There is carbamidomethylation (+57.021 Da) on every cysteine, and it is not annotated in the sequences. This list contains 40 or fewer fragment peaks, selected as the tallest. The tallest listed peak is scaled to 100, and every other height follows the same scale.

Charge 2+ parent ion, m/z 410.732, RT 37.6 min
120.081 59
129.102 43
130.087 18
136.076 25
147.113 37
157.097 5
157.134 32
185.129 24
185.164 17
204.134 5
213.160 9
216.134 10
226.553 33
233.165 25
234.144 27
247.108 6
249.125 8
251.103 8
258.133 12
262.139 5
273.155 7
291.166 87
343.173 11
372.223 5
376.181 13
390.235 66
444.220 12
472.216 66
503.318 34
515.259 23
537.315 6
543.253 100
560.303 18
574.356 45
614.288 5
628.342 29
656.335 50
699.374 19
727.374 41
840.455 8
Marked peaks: imm(F) = 120.081, y1-H2O = 129.102, y1-NH3 = 130.087, y1 = 147.113, a2 = 233.165, b3 = 376.181, b4-H2O = 472.216, b5-H2O = 543.253, y5 = 560.303, b6-H2O = 656.335
Proposed sequence: FIDNAIK
Estimated probability: 35%
Other contenders: LVAEFNK - 15%; IFDIANK - 5%
Another sequence also explains some of the peaks.
Precursor neutral mass: 819.449 Da

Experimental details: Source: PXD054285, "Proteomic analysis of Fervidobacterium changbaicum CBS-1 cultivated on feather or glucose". The biological source of the sample is Fervidobacterium changbaicum. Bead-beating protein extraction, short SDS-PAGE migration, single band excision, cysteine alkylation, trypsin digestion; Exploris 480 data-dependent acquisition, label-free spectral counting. Experimental condition: strain: CBS-1; genome: CP026721. Digest: trypsin. MS instrument: Orbitrap Exploris 480.